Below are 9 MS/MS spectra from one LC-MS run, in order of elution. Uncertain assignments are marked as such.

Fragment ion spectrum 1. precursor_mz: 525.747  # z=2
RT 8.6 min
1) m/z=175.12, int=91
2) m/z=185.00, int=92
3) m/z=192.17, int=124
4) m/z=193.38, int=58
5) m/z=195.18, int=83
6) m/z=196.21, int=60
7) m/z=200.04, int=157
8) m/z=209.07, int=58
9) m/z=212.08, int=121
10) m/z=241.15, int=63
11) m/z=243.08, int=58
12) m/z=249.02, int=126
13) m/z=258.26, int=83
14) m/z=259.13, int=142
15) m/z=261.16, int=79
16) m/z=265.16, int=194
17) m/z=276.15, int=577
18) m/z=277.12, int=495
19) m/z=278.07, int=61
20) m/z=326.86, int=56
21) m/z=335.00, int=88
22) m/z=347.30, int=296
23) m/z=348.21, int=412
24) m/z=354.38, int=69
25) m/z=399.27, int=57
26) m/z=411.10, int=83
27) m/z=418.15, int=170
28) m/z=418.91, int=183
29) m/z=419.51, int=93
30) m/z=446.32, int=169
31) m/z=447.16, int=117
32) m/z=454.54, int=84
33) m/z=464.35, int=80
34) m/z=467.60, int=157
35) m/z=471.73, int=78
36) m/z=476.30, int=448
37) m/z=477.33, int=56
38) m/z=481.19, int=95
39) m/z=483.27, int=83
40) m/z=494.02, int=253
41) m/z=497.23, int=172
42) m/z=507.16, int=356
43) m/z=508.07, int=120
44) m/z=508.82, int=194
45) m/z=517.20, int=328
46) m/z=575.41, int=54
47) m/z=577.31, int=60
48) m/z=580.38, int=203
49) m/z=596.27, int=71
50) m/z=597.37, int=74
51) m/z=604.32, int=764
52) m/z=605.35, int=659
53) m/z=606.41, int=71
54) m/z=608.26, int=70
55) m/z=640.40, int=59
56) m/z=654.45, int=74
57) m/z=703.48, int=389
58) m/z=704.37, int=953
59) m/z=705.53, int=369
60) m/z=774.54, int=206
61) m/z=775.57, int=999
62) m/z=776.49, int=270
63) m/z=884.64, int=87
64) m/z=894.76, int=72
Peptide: M[Oxidation]Q[Deamidated]AVQEATR
Certainty: 0.98
Next best: none in contention
Share of listed intensity explained: 41% | Source protein: Plectin (Plec, P30427) | Protein positions: 2456-2464 | Organism: Rattus norvegicus | Observed mass: 1049.479 Da
Assignments:
175.12 y1
276.15 y2
347.30 y3
476.30 y4
604.32 y5
703.48 y6
774.54 y7
348.21 b3
575.41 b5
704.37 b6
258.26 y2-H2O
259.13 b2-H2O
517.20 precursor-H2O^2
477.33 y4 13C
705.53 b6 13C

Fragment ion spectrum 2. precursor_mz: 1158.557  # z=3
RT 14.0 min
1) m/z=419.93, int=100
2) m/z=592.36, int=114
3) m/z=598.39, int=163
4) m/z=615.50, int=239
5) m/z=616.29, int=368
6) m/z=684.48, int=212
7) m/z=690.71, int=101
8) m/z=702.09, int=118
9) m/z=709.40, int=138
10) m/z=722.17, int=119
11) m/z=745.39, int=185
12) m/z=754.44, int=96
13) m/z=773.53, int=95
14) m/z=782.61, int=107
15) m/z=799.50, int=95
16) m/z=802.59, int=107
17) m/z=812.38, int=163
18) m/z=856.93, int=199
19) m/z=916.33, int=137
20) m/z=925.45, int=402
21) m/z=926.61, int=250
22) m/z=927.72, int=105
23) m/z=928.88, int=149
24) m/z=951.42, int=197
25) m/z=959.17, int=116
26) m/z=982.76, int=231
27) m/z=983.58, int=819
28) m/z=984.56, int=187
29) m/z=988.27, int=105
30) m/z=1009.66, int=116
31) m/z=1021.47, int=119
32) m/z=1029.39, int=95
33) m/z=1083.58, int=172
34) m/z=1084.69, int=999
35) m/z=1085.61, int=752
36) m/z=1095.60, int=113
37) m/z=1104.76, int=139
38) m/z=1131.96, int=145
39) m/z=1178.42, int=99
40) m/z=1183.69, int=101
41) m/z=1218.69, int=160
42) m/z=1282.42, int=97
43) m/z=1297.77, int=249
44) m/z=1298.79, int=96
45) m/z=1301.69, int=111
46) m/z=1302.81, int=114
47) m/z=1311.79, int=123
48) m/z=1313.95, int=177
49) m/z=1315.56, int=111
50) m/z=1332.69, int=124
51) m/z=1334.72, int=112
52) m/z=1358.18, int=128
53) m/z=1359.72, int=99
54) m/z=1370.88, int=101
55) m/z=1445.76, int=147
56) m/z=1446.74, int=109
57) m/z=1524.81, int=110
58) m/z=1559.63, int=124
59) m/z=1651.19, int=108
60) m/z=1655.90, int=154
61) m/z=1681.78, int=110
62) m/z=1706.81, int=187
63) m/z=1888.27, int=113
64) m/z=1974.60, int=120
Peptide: SVGDGETVEFDVVEGEKGAEAANVTGPGGVPVQ[Deamidated]GSK
Certainty: 0.80
Next best: none in contention
Observed mass: 3472.649 Da
Assignments:
616.29 y6
983.58 y11
1084.69 y12
1183.69 y13
592.36 y13^2
1297.77 y14
745.39 b8
1021.47 b10
1334.72 b13
598.39 y6-H2O
754.44 y8-H2O
1445.76 b14-H2O
984.56 y11 13C
1085.61 y12 13C
1298.79 y14 13C
1446.74 b14-H2O 13C

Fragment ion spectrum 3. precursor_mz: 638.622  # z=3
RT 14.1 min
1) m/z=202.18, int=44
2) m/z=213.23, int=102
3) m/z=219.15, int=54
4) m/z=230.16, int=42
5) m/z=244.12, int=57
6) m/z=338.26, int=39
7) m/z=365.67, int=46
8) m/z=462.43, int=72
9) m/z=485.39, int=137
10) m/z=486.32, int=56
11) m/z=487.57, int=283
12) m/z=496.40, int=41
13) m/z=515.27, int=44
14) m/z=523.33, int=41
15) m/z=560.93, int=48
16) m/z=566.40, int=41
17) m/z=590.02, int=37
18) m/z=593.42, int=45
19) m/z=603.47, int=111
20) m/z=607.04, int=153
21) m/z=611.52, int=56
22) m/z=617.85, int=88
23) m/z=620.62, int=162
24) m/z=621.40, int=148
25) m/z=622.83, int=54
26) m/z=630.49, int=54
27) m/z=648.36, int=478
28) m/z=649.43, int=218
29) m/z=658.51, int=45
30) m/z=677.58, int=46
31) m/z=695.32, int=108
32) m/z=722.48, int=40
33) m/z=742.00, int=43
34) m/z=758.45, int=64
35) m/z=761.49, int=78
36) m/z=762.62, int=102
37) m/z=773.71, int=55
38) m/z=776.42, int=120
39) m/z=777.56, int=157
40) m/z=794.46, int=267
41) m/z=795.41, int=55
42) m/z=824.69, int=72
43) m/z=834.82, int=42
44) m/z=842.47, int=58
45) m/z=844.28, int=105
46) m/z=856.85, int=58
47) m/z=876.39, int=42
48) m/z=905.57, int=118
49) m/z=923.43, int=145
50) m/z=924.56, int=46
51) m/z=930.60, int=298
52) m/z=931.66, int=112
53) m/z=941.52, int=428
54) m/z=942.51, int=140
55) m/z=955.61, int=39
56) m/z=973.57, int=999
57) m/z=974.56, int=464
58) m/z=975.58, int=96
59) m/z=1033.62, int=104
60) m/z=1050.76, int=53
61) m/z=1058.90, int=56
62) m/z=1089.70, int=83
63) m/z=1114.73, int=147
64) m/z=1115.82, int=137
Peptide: EHPW[Oxidation]EVM[Oxidation]PDLYFYR
Certainty: 0.70
Next best: none in contention
Observed mass: 1912.844 Da
Assignments:
338.26 y2
485.39 y3
648.36 y4
761.49 y5
876.39 y6
973.57 y7
487.57 y7^2
560.93 y8^2
824.69 y12^2
566.40 b4
695.32 b5
794.46 b6
941.52 b7
630.49 y4-H2O
923.43 b7-H2O
486.32 y3 13C
649.43 y4 13C
795.41 b6 13C
924.56 b7-H2O 13C
942.51 b7 13C
974.56 y7 13C

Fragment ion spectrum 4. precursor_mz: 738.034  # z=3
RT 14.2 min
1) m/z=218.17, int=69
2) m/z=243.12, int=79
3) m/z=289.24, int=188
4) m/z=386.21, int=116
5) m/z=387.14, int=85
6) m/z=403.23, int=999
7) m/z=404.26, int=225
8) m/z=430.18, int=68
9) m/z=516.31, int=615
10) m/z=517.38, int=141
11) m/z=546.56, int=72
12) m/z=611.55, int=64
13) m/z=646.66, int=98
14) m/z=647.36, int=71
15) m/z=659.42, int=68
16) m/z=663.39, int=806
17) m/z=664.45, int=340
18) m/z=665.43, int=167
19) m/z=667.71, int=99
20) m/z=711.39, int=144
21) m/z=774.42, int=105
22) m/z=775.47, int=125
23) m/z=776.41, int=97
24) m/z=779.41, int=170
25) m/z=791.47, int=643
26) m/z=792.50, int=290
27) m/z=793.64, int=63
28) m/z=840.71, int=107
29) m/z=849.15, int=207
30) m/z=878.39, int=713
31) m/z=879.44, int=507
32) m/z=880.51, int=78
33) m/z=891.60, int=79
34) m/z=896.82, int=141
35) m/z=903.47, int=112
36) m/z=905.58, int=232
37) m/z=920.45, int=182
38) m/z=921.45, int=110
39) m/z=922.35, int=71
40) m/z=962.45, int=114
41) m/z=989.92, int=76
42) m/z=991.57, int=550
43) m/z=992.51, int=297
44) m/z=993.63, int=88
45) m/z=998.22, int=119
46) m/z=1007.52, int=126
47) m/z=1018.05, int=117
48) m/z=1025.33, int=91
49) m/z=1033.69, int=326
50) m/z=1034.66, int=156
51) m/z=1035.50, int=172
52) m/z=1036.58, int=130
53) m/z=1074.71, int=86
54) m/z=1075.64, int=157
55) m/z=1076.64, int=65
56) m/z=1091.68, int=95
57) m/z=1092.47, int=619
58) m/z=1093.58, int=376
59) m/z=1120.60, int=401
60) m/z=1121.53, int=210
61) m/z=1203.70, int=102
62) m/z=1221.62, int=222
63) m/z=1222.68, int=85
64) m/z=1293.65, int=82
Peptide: LGEHN[Deamidated]INVLEGDEQFINAAK
Certainty: 0.60
Next best: LGEHNIN[Deamidated]VLEGDEQFINAAK (0.35)
The doubt is over which residue is modified.
Source protein: Serine protease 1 (Prss1, P00762) | Protein positions: 73-92 | Organism: Rattus norvegicus | Observed mass: 2211.080 Da
Assignments (first sequence):
218.17 y2
289.24 y3
403.23 y4
516.31 y5
663.39 y6
791.47 y7
920.45 y8
1035.50 y9
1092.47 y10
1221.62 y11
611.55 y11^2
667.71 y12^2
779.41 b7
878.39 b8
991.57 b9
1120.60 b10
711.39 b13^2
775.47 b14^2
849.15 b15^2
905.58 b16^2
962.45 b17^2
998.22 b18^2
1033.69 b19^2
386.21 y4-NH3
903.47 y8-NH3
774.42 y14^2 or y7-NH3
404.26 y4 13C
517.38 y5 13C
664.45 y6 13C
792.50 y7 13C
879.44 b8 13C
921.45 y8 13C
992.51 b9 13C
1036.58 y9 13C
1093.58 y10 13C
1121.53 b10 13C
1222.68 y11 13C

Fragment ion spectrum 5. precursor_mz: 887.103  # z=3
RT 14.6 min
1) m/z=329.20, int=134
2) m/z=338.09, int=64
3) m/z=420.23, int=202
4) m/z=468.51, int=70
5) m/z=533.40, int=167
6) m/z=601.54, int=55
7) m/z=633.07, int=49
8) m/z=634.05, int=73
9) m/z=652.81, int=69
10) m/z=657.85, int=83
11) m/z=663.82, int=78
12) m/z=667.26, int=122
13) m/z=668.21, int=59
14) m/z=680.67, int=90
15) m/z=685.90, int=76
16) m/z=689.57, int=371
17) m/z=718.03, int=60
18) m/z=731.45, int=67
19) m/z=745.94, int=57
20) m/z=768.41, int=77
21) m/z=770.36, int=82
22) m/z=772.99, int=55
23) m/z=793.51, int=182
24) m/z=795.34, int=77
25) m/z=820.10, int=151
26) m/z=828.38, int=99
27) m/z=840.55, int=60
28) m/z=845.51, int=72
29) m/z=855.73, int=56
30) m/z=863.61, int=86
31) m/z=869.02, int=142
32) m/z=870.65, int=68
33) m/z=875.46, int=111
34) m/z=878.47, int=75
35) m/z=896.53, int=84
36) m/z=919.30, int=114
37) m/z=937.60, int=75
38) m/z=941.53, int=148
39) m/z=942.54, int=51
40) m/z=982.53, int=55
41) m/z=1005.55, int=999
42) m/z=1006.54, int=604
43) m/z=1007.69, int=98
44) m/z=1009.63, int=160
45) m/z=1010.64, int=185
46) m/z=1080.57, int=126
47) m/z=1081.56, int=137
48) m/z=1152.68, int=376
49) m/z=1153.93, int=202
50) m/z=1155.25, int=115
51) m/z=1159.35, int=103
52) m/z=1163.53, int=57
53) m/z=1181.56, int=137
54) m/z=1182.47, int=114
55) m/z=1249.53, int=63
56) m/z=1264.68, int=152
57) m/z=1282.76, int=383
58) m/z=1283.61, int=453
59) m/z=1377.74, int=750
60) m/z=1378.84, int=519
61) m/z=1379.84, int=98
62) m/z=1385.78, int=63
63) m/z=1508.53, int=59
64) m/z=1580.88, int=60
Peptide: GHNGW[Oxidation]VTQIATTPQFPDM[Oxidation]ILSASR
Certainty: 0.70
Next best: none in contention
Observed mass: 2658.287 Da
Assignments:
420.23 y4
533.40 y5
793.51 y7
1005.55 y9
1152.68 y10
1377.74 y12
689.57 y12^2
667.26 b6
768.41 b7
896.53 b8
1009.63 b9
1080.57 b10
1181.56 b11
1282.76 b12
828.38 b15^2
937.60 y17-H2O^2
878.47 b8-H2O
1163.53 b11-H2O
1264.68 b12-H2O
1155.25 b21-H2O^2
668.21 b6 13C
1006.54 y9 13C
1182.47 b11 13C
1378.84 y12 13C

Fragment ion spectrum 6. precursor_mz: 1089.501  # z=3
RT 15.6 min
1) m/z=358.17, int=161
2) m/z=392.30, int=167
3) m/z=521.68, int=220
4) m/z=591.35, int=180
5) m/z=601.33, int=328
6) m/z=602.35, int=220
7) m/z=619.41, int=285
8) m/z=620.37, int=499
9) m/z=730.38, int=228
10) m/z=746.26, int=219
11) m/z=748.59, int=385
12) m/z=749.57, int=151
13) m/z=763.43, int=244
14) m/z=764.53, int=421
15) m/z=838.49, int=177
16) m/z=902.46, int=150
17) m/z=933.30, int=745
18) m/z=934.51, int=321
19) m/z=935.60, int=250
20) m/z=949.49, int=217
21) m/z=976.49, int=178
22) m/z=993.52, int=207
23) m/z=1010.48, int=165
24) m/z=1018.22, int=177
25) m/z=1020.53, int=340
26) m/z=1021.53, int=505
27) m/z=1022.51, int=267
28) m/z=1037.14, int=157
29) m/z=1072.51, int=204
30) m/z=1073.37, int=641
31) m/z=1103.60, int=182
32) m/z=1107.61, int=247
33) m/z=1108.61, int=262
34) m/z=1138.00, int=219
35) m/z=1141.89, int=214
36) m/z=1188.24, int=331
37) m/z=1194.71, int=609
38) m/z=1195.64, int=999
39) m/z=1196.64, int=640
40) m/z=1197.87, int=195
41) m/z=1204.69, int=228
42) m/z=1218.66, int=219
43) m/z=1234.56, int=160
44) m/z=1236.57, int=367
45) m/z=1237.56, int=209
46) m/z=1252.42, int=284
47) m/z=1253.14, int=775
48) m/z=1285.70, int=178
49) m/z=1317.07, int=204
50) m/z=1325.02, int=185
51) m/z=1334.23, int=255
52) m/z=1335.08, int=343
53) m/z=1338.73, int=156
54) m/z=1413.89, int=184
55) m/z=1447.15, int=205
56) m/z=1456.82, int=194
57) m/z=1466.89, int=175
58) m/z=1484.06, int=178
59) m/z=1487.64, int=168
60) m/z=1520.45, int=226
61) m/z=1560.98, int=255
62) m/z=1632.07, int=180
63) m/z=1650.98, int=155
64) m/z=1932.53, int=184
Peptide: DIENQYETQITQ[Deamidated]IEHEVSSSGQ[Deamidated]EVQSSAK
Certainty: 0.35
Next best: DIENQYETQ[Deamidated]ITQ[Deamidated]IEHEVSSSGQEVQSSAK (0.15); DIENQYETQITQ[Deamidated]IEHEVSSSGQEVQ[Deamidated]SSAK (0.15); DIENQYETQITQIEHEVSSSGQ[Deamidated]EVQ[Deamidated]SSAK (0.05)
The doubt is over which residue is modified.
Observed mass: 3265.481 Da
Assignments (first sequence):
392.30 y4
619.41 y6
748.59 y7
934.51 y9
1021.53 y10
1108.61 y11
1195.64 y12
1073.37 y20^2
1138.00 y21^2
1188.24 y22^2
1334.23 y24^2
358.17 b3
763.43 b6
993.52 b8
1234.56 b10
1560.98 b28^2
730.38 y7-H2O
976.49 b8-NH3
1103.60 b9-H2O
1325.02 b23^2 or y24-H2O^2
749.57 y7 13C
1022.51 y10 13C
1196.64 y12 13C

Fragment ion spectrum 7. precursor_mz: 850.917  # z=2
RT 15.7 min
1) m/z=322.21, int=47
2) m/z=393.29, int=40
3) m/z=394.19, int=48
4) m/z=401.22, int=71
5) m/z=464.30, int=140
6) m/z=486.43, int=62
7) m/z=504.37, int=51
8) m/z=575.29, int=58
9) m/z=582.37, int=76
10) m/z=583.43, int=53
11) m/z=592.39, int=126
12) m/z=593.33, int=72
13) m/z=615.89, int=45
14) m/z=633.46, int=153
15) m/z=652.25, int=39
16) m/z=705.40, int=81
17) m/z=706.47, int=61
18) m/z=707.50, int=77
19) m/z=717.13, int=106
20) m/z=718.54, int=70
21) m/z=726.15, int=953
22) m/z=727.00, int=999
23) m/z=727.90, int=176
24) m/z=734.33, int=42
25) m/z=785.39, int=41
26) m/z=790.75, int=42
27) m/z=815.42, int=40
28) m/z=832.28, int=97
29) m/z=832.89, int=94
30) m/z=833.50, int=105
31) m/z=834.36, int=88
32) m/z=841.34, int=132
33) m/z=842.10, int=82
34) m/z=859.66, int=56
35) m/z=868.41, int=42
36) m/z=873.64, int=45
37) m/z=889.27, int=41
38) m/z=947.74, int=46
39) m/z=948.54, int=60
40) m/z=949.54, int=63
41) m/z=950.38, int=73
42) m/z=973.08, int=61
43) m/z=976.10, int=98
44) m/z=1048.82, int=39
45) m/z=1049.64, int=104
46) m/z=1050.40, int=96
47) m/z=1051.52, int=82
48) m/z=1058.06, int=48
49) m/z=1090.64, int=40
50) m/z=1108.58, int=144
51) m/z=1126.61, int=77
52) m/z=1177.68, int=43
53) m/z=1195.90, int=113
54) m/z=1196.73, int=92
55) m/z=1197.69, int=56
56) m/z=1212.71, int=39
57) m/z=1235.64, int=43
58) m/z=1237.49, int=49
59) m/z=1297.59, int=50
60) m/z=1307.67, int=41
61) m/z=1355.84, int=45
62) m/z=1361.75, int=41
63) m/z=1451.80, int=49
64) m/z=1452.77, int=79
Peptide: FTPGTFTN[Deamidated]QIQ[Deamidated]AAFR
Certainty: 0.70
Next best: FTPGTFTNQ[Deamidated]IQ[Deamidated]AAFR (0.10); FTPGTFTN[Deamidated]Q[Deamidated]IQAAFR (0.10)
The doubt is over which residue is modified.
Observed mass: 1699.819 Da
Assignments (first sequence):
322.21 y2
393.29 y3
464.30 y4
593.33 y5
949.54 y8
1452.77 y13
727.00 y13^2
504.37 b5
1108.58 b10
1237.49 b11
575.29 y5-H2O
633.46 b6-H2O
734.33 b7-H2O
1090.64 b10-H2O
1361.75 b13-H2O

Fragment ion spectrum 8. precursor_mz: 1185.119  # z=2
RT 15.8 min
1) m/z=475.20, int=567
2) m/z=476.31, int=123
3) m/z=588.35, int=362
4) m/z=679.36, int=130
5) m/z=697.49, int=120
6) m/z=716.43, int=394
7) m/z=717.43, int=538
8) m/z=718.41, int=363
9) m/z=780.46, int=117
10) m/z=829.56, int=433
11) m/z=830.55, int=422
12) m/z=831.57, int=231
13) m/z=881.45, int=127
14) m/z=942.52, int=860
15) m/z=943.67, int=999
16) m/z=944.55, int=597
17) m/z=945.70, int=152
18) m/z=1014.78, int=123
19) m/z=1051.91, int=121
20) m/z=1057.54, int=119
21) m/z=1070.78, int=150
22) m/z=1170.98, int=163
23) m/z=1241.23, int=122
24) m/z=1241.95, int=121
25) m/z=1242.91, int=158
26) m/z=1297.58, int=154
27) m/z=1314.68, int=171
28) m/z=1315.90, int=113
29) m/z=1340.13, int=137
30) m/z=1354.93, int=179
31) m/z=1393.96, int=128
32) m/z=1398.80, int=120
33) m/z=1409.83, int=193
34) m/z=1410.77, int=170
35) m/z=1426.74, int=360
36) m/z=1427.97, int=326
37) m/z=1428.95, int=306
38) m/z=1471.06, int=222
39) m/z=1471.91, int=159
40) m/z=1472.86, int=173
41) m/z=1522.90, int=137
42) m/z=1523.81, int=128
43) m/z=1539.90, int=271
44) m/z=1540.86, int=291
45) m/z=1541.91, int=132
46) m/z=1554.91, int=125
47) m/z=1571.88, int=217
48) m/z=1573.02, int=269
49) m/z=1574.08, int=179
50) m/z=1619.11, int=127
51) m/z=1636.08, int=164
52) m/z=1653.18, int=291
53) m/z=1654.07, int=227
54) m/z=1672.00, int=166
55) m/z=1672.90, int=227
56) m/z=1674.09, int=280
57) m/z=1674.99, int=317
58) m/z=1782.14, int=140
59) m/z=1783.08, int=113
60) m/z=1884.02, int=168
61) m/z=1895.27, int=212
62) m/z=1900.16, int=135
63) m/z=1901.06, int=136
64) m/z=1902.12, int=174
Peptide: N[Deamidated]QILNLTTDNAN[Deamidated]ILLQIDNAR
Certainty: 0.55
Next best: NQILN[Deamidated]LTTDNAN[Deamidated]ILLQIDNAR (0.20); NQ[Deamidated]ILNLTTDNAN[Deamidated]ILLQIDNAR (0.15)
The doubt is over which residue is modified.
Source protein: Keratin, type I cytoskeletal 10 (KRT10, P13645) | Protein positions: 208-228 | Organism: Homo sapiens | Observed mass: 2368.223 Da
Assignments (first sequence):
475.20 y4
588.35 y5
716.43 y6
829.56 y7
942.52 y8
1241.95 y11
1471.06 y13
1571.88 y14
1672.90 y15
1900.16 y17
697.49 b6
1014.78 b9
1314.68 b12
1540.86 b14
1782.14 b16
1895.27 b17
1554.91 y14-NH3
679.36 b6-H2O
780.46 b7-H2O
881.45 b8-H2O
1297.58 b12-NH3
1409.83 b13-H2O
1522.90 b14-H2O
1636.08 b15-H2O
476.31 y4 13C
1471.91 y13 13C
1541.91 b14 13C
1674.09 y15 13C
1783.08 b16 13C
1901.06 y17 13C

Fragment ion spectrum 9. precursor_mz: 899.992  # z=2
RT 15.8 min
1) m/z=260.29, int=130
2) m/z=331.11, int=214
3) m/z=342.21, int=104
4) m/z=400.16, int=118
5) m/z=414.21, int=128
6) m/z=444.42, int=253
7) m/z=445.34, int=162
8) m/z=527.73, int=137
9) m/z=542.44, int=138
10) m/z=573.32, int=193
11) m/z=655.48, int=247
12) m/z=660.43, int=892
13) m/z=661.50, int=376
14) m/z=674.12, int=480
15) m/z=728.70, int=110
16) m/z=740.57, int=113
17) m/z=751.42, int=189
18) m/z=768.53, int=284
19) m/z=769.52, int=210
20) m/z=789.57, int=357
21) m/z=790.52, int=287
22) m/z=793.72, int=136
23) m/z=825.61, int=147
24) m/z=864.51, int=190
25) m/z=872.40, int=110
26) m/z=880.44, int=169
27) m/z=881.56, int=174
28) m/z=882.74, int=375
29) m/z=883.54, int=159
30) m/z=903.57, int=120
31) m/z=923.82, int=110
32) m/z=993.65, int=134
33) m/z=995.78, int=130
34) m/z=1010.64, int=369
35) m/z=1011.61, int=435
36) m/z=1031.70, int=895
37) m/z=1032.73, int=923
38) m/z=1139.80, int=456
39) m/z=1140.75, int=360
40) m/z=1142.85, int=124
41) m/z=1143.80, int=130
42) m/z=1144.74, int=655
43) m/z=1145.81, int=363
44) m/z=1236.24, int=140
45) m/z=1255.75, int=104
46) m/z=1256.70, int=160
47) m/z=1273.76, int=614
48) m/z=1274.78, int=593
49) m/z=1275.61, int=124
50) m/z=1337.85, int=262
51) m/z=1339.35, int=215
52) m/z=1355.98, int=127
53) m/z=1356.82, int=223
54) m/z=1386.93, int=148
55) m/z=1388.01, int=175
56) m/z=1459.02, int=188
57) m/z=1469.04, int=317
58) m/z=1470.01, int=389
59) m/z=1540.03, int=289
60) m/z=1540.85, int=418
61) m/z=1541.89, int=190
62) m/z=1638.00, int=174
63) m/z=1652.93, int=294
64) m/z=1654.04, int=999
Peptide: NVQALEIELQ[Deamidated]SQ[Deamidated]LALK
Certainty: 0.98
Next best: none in contention
Share of listed intensity explained: 50% | Source protein: Keratin, type I cytoskeletal 10 (KRT10, P13645) | Protein positions: 371-386 | Organism: Homo sapiens | Observed mass: 1797.969 Da
Assignments:
260.29 y2
444.42 y4
660.43 y6
789.57 y7
1031.70 y9
1144.74 y10
1273.76 y11
1386.93 y12
793.72 y14^2
342.21 b3
655.48 b6
768.53 b7
1010.64 b9
1139.80 b10
1540.03 b14
1652.93 b15
1255.75 y11-H2O
1256.70 y11-NH3
751.42 b7-NH3
993.65 b9-NH3
1337.85 b12-H2O
740.57 a7
573.32 y5 or y10^2
661.50 y6 13C
1140.75 b10 13C
1145.81 y10 13C
1274.78 y11 13C

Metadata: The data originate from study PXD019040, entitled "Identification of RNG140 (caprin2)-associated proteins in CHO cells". Sample origin: Rattus norvegicus. Proteolysis was carried out with trypsin. The measurements were made on LTQ Orbitrap Elite. Fragment m/z values are accurate only to about 0.5.